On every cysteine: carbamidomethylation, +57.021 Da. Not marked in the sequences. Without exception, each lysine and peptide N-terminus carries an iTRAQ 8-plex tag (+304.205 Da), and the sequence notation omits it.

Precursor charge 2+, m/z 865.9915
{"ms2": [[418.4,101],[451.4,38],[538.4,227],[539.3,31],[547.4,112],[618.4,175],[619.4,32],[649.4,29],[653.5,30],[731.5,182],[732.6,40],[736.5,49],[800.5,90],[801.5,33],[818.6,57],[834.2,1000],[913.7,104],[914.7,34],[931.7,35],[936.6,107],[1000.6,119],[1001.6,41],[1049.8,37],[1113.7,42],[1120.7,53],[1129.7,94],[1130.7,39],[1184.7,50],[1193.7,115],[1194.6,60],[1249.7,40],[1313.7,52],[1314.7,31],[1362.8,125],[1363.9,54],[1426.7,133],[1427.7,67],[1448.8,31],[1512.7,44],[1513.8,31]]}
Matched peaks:
- y1 +K, 451.4
- y2 +S, 538.4
- y3 +D, 653.5
- y6 +SIM[Oxidation], 1000.6
- y7 +I, 1113.7
- y8 +A, 1184.7
- y9 +E, 1313.7
- b1 +L, 418.4
- b2 +E, 547.4
- b3 +A, 618.4
- b4 +I, 731.5
- b5 +S, 818.6
- b6 +I, 931.7
- b8 +M[Oxidation]D, 1193.7
- y4 or b5-H2O, 800.5
- b6-H2O or y5, 913.7
- y2 13C, 539.3
- b3 13C, 619.4
- b4 13C, 732.6
- y6 13C, 1001.6
- b8 13C, 1194.6
- y9 13C, 1314.7
Top candidate: LEAISIM[Oxidation]DSK
Confidence: 0.99
PTMs: oxidation on M7 | Theoretical neutral mass: 1729.9745 Da | Mass error: -3.5 ppm | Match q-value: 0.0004 | Order not shown by the fragments: none

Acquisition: Organism(s): Rattus rattus. Proteins digested, iTRAQ 8-plex labelled, pooled, fractionated by liquid chromatography (fractions each run separately), analysed by LC-MS/MS on LTQ Orbitrap Velos. Sample details: material: INS-1E insulinoma cells; strain: INS-1E. Proteolysis was carried out with trypsin. The fragmentation method was CID, and the measurements were made on LTQ Orbitrap Velos. Fragment masses are of low resolution, good to about 0.5 m/z.